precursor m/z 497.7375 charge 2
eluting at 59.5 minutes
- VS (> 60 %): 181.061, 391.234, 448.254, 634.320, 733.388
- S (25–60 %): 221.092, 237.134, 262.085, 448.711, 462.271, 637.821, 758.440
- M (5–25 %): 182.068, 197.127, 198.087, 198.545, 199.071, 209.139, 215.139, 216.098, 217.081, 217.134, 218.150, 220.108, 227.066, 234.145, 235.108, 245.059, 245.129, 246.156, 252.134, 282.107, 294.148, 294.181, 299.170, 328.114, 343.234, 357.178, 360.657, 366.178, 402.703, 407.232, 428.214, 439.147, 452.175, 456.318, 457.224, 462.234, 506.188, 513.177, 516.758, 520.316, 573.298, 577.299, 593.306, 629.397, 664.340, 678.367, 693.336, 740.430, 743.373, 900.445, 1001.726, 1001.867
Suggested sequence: NM[Oxidation]VGDAPFK, probability 0.99
Modifications: oxidation on M2 | Bonds covered: 6 of 8 | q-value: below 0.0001 | From protein: Uncharacterized protein (CT1940, Q8KB51) | Position in protein: 253-261 | Species: Chlorobaculum tepidum | Stretches of unproven order: N1-M2, F8-K9
Labelled peaks: 294.181 [y2] | 391.234 [y3] | 462.271 [y4] | 577.299 [y5] | 634.320 [y6] | 733.388 [y7] | 262.085 [b2] | 198.087 [b2-CH4SO] | 245.059 [b2-NH3]
Looks chimeric with: VHELNAIAK (2+), giving 218.150 [y2] | 237.134 [b2] | 366.178 [b3] | 593.306 [b5] | 629.397 [y6] | 664.340 [b6] | 758.440 [y7]

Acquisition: The sample was prepared from Chlorobaculum tepidum TLS. The sample: material: whole cell lysate; time: 20 hours post incubation. Proteins were cut into peptides with trypsin. Fragmentation technique: HCD.